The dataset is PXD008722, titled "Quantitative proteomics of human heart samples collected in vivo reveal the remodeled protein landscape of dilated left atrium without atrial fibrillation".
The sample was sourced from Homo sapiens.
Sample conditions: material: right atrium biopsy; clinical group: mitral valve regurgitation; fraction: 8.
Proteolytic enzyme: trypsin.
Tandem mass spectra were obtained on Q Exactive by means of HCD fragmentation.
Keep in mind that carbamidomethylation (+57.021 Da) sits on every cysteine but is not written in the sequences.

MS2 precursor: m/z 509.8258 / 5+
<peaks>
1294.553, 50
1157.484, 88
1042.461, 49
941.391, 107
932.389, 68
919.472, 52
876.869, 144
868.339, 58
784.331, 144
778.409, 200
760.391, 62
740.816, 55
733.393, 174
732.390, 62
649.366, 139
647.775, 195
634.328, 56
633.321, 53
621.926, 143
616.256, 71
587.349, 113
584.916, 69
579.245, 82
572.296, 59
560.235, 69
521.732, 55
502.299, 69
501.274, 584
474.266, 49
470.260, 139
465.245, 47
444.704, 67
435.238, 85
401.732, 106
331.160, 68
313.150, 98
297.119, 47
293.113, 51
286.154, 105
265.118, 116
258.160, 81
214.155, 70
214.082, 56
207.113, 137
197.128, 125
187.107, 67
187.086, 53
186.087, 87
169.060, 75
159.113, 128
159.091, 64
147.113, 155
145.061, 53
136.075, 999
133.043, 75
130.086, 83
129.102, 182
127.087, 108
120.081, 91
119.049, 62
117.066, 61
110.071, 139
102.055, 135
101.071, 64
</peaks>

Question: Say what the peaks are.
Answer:
mz,ion
101.07,imm Q
102.06,imm E
110.07,imm H
117.07,a2
120.08,imm F
129.10,y1-H2O
130.09,y1-NH3
133.04,imm C(cam)
136.08,imm Y
145.06,b2
147.11,y1
159.09,imm W
159.11,int(SV-CO)
186.09,int(GQ)
187.11,int(SV)
214.08,b3-H2O
265.12,int(YE-CO)
293.11,int(YE)
313.15,b4-H2O
331.16,b4
435.24,y3
521.73,y7++
572.30,y4
579.25,y8++
584.92,y13+++
647.78,y9++
740.82,y10++
784.33,y11++
876.87,y13++
932.39,y14-H2O++
941.39,y14++
1042.46,y7
1157.48,y8
1294.55,y9

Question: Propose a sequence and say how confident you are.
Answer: GSSVVAYEGQSWHDYCFHCKK
Match probability: 99%

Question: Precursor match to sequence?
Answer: Calculated m/z: 509.8263; error: -1.0 ppm.

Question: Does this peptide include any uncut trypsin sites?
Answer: The enzyme failed to cut after K20, giving a count of 1.